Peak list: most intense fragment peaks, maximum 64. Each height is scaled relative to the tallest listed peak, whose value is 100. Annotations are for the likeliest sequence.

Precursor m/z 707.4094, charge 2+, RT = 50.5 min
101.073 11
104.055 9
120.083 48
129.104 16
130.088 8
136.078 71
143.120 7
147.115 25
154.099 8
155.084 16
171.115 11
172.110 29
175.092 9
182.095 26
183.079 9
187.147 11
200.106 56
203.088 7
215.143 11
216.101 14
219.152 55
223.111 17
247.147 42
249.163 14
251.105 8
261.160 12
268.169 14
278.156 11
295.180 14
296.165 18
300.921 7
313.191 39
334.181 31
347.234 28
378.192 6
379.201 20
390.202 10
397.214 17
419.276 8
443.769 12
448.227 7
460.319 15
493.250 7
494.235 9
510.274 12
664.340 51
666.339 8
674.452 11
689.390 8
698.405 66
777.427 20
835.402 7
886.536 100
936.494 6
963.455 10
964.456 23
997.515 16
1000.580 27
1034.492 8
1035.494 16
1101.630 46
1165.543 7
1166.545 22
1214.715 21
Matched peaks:
- 101.073: a1
- 129.104: y1-H2O
- 130.088: y1-NH3
- 147.115: y1
- 172.110: a2
- 182.095: b2-H2O
- 183.079: b2-NH3
- 187.147: IT-CO internal
- 200.106: b2
- 215.143: IT internal
- 216.101: TN internal
- 295.180: b3-H2O
- 296.165: b3-NH3
- 313.191: b3
- 347.234: y3
- 397.214: b4-NH3
- 443.769: y8 2+
- 460.319: y4
- 510.274: b5-H2O
- 674.452: y6
- 698.405: precursor-H2O 2+
- 886.536: y8
- 936.494: b9-H2O
- 1000.580: y9
- 1101.630: y10
- 1214.715: y11
Peptide: QAITNPDTIISIK (99%)
Elemental formula: C62H108N16O21 | Calculated monoisotopic mass: 1412.7875 Da | Error: +11.8 ppm | Explained intensity: 49% | Backbone bonds with an ion: 8 of 12 | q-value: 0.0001 | Measured neutral mass: 1412.804 Da | Stretches of unproven order: Q1-A2, P6-D7, T8-I9, S11-I12
Likely interfering peptide: FVMAGAMEAEIDK (2+, m/z 706.34): b2 247.147, b3 378.192, y7 835.402, y9 963.455, y10 1034.492, y11 1165.543

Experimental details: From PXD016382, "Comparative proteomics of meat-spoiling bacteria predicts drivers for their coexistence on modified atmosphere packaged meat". The sample: material: bacterial cells; medium: meat simulation medium; time: exponential growth phase. The proteins underwent trypsin digestion. Precursors were fragmented using HCD; instrument: Q Exactive HF-X.